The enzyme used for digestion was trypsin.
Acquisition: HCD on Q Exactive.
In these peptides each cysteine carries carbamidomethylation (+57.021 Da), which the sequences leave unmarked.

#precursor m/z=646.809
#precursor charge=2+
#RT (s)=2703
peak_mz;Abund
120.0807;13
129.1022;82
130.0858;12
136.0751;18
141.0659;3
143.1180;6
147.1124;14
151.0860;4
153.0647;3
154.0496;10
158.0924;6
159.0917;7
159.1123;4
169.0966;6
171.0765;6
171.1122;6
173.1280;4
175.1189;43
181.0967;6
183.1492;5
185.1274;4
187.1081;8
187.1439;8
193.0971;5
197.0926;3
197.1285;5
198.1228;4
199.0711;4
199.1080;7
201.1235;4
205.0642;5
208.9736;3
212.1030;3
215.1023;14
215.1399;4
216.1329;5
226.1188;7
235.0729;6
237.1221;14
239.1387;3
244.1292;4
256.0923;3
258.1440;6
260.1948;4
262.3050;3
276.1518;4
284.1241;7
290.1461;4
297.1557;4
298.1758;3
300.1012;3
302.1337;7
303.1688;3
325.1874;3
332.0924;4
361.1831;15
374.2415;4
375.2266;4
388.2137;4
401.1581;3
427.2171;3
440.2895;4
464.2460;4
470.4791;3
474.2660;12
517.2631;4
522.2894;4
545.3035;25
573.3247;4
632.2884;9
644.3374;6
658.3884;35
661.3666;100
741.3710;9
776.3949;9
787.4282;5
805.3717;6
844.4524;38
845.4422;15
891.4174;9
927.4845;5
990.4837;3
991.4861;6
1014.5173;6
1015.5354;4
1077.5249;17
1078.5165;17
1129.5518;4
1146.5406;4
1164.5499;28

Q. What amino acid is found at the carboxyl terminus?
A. R (arginine).

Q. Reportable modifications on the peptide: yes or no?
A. Yes - oxidation on M4 and deamidation on Q10.

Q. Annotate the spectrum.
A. 175.12 (y1 +R), 290.15 (y2 +D), 787.43 (y7), 844.45 (y8 +G), 991.49 (y9 +M[+15.9949]), 1078.52 (y10 +S), 215.10 (b2 +VD), 302.13 (b3 +S), 158.09 (y1-NH3), 927.48 (y9-CH4SO), 1014.52 (y10-CH4SO), 1129.55 (y11-CH4SO), 197.09 (b2-H2O), 284.12 (b3-H2O), 187.11 (a2)

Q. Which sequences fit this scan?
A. VDSM[+15.9949]GAIALQ[+0.9840]DR
How sure: probable

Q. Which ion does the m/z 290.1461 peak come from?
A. Peak at m/z 290.1461, assigned y2: the last 2 residues (DR), charge 1+.

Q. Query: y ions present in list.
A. y1, y2, y7, y8, y9 and y10.

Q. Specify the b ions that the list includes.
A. b2 and b3.

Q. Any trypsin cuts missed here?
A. The peptide contains none.